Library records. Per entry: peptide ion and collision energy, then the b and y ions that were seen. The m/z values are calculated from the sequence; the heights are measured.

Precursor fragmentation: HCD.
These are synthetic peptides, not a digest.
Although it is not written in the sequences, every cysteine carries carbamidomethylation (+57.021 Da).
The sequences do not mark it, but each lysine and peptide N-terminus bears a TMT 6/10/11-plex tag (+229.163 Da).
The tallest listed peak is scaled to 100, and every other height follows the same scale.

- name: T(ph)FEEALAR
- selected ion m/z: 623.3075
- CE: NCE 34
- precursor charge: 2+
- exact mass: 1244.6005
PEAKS
175.1190 <100.0> [y1+] 246.1561 <13.0> [y2+] 359.2401 <9.0> [y3+] 411.1842 <32.0> [b1+] 430.2773 <55.0> [y4+]
558.2526 <3.0> [b2+] 559.3198 <39.0> [y5+] 687.2952 <9.0> [b3+] 688.3624 <16.0> [y6+] 816.3378 <11.0> [b4+]
835.4308 <36.0> [y7+] 887.3749 <15.0> [b5+] 1000.4590 <9.0> [b6+] 1071.4961 <3.0> [b7+]

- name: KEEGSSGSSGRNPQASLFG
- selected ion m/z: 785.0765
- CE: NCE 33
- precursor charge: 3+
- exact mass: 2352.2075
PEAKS
223.1077 <100.0> [y2+] 294.2177 <8.2> [b1++] 336.1918 <6.1> [y3+] 358.7390 <22.4> [b2++] 423.2603 <32.7> [b3++]
451.7710 <10.2> [b4++] 495.2870 <18.4> [b5++] 538.8030 <16.3> [b6++] 567.3138 <12.2> [b7++] 587.4281 <4.1> [b1+]
610.8298 <12.2> [b8++] 654.3458 <8.2> [b9++] 682.8565 <6.1> [b10++] 716.4707 <4.1> [b2+] 719.3723 <8.2> [y7+]
760.9071 <18.4> [b11++] 817.9285 <20.4> [b12++] 845.5133 <2.0> [b3+] 866.4550 <2.0> [b13++] 930.4843 <20.4> [b14++]
966.0028 <20.4> [b15++] 989.5163 <2.0> [y9+] 1009.5188 <65.3> [b16++] 1046.5377 <4.1> [y10+] 1066.0608 <40.8> [b17++]
1133.5698 <4.1> [y11+] 1220.6018 <2.0> [y12+] 1277.6233 <4.1> [y13+] 1364.6553 <4.1> [y14+] 1508.7089 <2.0> [y16+]

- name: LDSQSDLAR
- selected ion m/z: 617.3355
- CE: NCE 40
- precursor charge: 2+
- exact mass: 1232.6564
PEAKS
175.1190 <100.0> [y1+] 246.1561 <10.0> [y2+] 343.2543 <18.0> [b1+] 359.2401 <79.0> [y3+] 458.2812 <46.0> [b2+]
474.2671 <5.0> [y4+] 545.3132 <16.0> [b3+] 561.2991 <5.0> [y5+] 673.3718 <13.0> [b4+] 689.3577 <2.0> [y6+]
760.4039 <5.0> [b5+] 776.3897 <34.0> [y7+] 875.4308 <55.0> [b6+] 891.4166 <10.0> [y8+] 988.5148 <5.0> [b7+]

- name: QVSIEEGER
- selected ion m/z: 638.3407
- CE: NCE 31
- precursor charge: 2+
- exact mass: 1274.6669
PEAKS
175.1190 <75.0> [y1+] 358.2288 <74.0> [b1+] 361.1830 <83.0> [y3+] 457.2972 <41.0> [b2+] 490.2256 <71.0> [y4+]
544.3292 <27.0> [b3+] 619.2682 <9.0> [y5+] 657.4133 <35.0> [b4+] 732.3522 <11.0> [y6+] 786.4559 <100.0> [b5+]
819.3843 <44.0> [y7+] 915.4985 <88.0> [b6+] 918.4527 <74.0> [y8+] 972.5200 <23.0> [b7+] 1101.5625 <61.0> [b8+]

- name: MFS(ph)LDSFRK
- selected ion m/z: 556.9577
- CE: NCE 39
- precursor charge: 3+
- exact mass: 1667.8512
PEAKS
340.2263 <5.0> [y3++] 361.2107 <14.0> [b1+] 376.2757 <28.0> [y1+] 383.7423 <100.0> [y4++] 441.2558 <4.0> [y5++]
497.7978 <8.0> [y6++] 508.2791 <11.0> [b2+] 766.4773 <1.0> [y4+]

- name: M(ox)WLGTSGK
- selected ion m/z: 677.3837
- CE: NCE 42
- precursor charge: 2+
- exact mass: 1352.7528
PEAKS
376.2757 <47.0> [y1+] 377.2056 <46.0> [b1+] 433.2972 <59.0> [y2+] 520.3292 <67.0> [y3+] 563.2849 <11.0> [b2+]
621.3769 <30.0> [y4+] 676.3690 <3.0> [b3+] 678.3984 <100.0> [y5+] 791.4824 <50.0> [y6+] 977.5618 <22.0> [y7+]

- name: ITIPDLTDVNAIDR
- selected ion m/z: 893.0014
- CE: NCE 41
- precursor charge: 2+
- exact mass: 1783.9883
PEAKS
175.1190 <76.0> [y1+] 290.1459 <7.0> [y2+] 343.2543 <65.0> [b1+] 403.2299 <4.0> [y3+] 444.3019 <100.0> [b2+]
474.2671 <9.0> [y4+] 557.3860 <37.0> [b3+] 588.3100 <7.0> [y5+] 687.3784 <65.0> [y6+] 769.4657 <24.0> [b5+]
802.4053 <6.0> [y7+] 882.5498 <4.0> [b6+] 903.4531 <4.0> [y8+] 983.5975 <1.0> [b7+] 1016.5371 <30.0> [y9+]
1098.6244 <8.0> [b8+] 1131.5641 <3.0> [y10+] 1228.6168 <24.0> [y11+] 1341.7009 <3.0> [y12+] 1442.7485 <7.0> [y13+]
1610.8839 <1.0> [b13+]

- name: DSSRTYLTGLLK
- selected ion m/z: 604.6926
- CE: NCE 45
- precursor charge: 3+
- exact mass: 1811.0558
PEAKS
245.1835 <1.0> [y2++] 338.1848 <24.0> [b4++] 345.1971 <41.0> [b1+] 376.2757 <100.0> [y1+] 388.7086 <8.0> [b5++]
432.2292 <22.0> [b2+] 470.2403 <9.0> [b6++] 489.3598 <67.0> [y2+] 519.2612 <23.0> [b3+] 526.7823 <5.0> [b7++]
577.3062 <6.0> [b8++] 602.4438 <15.0> [y3+] 605.8169 <30.0> [b9++] 659.4653 <43.0> [y4+] 662.3589 <13.0> [b10++]
675.3623 <5.0> [b4+] 690.9243 <1.0> [y10++] 718.9009 <3.0> [b11++] 734.4402 <14.0> [y11++] 760.5130 <35.0> [y5+]
776.4100 <2.0> [b5+] 873.5970 <10.0> [y6+] 939.4733 <4.0> [b6+] 1052.5574 <2.0> [b7+] 1153.6051 <2.0> [b8+]
1210.6266 <10.0> [b9+] 1323.7106 <4.0> [b10+] 1436.7947 <2.0> [b11+]